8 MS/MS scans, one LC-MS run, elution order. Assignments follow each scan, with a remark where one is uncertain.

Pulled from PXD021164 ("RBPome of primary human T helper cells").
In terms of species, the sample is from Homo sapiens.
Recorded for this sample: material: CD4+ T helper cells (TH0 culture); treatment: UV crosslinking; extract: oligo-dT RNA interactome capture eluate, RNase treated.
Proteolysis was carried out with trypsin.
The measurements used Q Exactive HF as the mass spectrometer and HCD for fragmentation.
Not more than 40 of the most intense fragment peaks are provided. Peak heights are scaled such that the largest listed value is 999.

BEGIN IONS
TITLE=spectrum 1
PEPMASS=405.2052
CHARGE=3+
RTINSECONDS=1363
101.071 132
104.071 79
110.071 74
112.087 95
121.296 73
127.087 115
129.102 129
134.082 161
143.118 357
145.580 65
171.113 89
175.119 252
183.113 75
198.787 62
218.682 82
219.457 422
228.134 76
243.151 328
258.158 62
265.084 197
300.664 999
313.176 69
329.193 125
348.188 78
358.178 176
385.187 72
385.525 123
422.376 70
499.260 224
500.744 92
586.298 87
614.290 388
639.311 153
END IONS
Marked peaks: Imm-R-NH3 = 112.087; internal-GL-CO = 143.118; internal-GL = 171.113; y1 = 175.119; y4++ = 243.151; y5++ = 300.664; y3 = 329.193; y6++ = 358.178; b4 = 499.260; y9++ = 500.744; a5 = 586.298; b5 = 614.290
Top hit: [+57.0215]-RGLDDDRGPR (moderate); else RGLD[+57.0215]DDRGPR (very low)
Positional isomers that this scan does not fully resolve.

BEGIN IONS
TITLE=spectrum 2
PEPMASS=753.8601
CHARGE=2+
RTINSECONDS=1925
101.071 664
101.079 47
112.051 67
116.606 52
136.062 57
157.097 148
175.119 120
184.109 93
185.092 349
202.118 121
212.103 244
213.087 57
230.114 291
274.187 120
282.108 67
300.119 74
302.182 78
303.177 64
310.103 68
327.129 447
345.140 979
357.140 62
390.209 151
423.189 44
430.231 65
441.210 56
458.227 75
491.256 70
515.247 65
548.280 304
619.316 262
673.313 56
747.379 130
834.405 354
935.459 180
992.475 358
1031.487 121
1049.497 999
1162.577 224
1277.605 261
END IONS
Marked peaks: a1 = 101.071; y1 = 175.119; a2 = 202.118; b2-H2O = 212.103; b2 = 230.114; y2 = 303.177; b3-H2O = 327.129; b3 = 345.140; y3 = 390.209; a4 = 430.231; b4 = 458.227; y4 = 491.256; b5 = 515.247; y5 = 548.280; y6 = 619.316; b7 = 673.313; y7 = 747.379; y8 = 834.405; y9 = 935.459; y10 = 992.475; y11-H2O = 1031.487; y11 = 1049.497; y12 = 1162.577; y13 = 1277.605
Top hit: [+57.0215]-ATDLGGTSQAGTSQR (moderate)

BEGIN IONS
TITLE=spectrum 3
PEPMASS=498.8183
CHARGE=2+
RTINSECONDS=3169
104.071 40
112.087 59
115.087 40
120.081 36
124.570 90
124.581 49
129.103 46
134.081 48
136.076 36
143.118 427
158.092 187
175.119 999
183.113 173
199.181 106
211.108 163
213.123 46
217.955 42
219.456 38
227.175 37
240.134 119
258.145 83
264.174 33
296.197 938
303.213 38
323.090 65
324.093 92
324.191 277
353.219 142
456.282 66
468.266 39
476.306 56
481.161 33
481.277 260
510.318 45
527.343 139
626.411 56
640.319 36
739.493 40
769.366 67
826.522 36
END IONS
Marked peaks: Imm-R-NH3 = 112.087; a1 = 143.118; y1-NH3 = 158.092; y1 = 175.119; b2-H2O = 240.134; b2 = 258.145; y4++ = 264.174; internal-VPV = 296.197; b3-H2O = 353.219; y4-NH3 = 510.318; y4 = 527.343; y5 = 626.411; y6 = 739.493; y7 = 826.522
Top hit: [+57.0215]-LSIVPVRR (high)
Theoretical neutral mass: 995.6240 Da
Mass error: -2.0 ppm
Organism: Homo sapiens
Order not shown by the fragments: P5-R7

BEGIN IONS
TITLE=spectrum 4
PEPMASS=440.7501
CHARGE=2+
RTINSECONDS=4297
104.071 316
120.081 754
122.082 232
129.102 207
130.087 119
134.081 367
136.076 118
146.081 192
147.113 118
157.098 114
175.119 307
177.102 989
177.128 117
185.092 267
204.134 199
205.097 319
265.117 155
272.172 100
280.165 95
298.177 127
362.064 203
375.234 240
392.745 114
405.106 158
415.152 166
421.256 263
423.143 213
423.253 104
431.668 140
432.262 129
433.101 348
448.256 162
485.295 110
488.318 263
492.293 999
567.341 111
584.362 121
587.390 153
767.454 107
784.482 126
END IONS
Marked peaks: Imm-Y = 136.076; y1 = 175.119; a2 = 265.117; y3 = 375.234; y4 = 488.318; y5 = 587.390
Top hit: EYVISIR as its M+1 isotope (high)
Theoretical neutral mass: 878.4862 Da
Organism: Homo sapiens
Order not shown by the fragments: E1-Y2, S5-I6

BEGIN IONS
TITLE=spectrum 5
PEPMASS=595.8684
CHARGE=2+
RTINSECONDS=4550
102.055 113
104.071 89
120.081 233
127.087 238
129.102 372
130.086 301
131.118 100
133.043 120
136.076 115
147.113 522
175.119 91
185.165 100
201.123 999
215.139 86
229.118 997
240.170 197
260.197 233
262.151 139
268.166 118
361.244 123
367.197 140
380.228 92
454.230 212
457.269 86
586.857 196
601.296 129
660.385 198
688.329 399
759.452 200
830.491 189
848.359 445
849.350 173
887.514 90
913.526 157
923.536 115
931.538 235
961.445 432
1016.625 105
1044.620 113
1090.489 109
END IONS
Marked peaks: y1-H2O = 129.102; y1-NH3 = 130.086; Imm-Y = 136.076; y1 = 147.113; y2 = 260.197; y3 = 361.244; b6++ = 380.228; b8-H2O++ = 457.269; prec-H2O++ = 586.857; b5 = 660.385; b6 = 759.452; b7 = 830.491; b8-H2O = 913.526; b8 = 931.538; a9 = 1016.625; b9 = 1044.620
Top hit: [+57.0215]-RLLGYVATLK (low)

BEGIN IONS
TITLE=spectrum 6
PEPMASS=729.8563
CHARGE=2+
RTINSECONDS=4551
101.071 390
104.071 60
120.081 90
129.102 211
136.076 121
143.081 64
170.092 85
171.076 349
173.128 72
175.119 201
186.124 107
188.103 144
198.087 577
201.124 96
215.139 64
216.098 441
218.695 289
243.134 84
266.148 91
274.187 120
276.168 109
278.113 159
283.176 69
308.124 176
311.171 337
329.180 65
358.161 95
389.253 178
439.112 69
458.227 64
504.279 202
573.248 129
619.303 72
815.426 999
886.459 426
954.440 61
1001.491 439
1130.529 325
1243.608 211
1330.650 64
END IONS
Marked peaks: a1 = 101.071; internal-SL-CO = 173.128; y1 = 175.119; a2 = 188.103; b2-H2O = 198.087; internal-SL = 201.124; internal-LT = 215.139; b2 = 216.098; internal-LE = 243.134; y2 = 276.168; b3-H2O = 311.171; b3 = 329.180; internal-LED = 358.161; y3 = 389.253; b4 = 458.227; y4 = 504.279; b5 = 573.248; y5 = 619.303; y7 = 815.426; y8 = 886.459; y9 = 1001.491; y10 = 1130.529; y11 = 1243.608; y12 = 1330.650
Top hit: [+57.0215]-ASLEDAPVDDLTR (high)
Theoretical neutral mass: 1457.6998 Da
Mass error: -1.2 ppm
Organism: Homo sapiens
Order not shown by the fragments: P7-V8

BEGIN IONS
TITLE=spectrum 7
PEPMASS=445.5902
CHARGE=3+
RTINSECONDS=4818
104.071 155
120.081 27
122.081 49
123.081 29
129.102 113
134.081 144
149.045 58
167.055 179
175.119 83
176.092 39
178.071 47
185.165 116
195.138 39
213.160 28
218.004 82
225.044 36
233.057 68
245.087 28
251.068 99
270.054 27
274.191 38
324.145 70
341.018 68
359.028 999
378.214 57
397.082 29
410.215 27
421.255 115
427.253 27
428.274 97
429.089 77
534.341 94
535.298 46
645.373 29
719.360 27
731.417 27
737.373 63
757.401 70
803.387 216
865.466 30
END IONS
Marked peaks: Imm-F = 120.081; y1 = 175.119; a2 = 185.165; b2 = 213.160; y2 = 274.191; y4 = 535.298; y5 = 737.373; y6 = 865.466
Top hit: VLGTVKW[+15.9949]FNVR (low)

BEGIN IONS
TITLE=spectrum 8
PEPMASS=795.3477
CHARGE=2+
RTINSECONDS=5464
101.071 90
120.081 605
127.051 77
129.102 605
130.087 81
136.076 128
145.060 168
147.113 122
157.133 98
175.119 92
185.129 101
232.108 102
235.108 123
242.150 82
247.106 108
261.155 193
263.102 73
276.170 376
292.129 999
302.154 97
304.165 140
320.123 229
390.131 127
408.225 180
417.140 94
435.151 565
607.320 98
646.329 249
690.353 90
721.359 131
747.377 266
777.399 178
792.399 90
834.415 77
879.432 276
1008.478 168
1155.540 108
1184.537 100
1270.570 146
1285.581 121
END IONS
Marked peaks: Imm-Q = 101.071; Imm-F = 120.081; y1-H2O = 129.102; y1-NH3 = 130.087; a1 = 145.060; y1 = 147.113; internal-FD-CO = 235.108; y2 = 261.155; internal-FD = 263.102; a2 = 292.129; b2 = 320.123; y3 = 408.225; b3-H2O = 417.140; b3 = 435.151; y5 = 607.320; y6 = 721.359; y7 = 792.399; y8 = 879.432; y9 = 1008.478; y10 = 1155.540; y11 = 1270.570
Top hit: D[+57.0215]FDFESANAQFNK (very low); else [+57.0215]-DFDFESANAQFNK (very low)
Positional isomers that this scan does not fully resolve.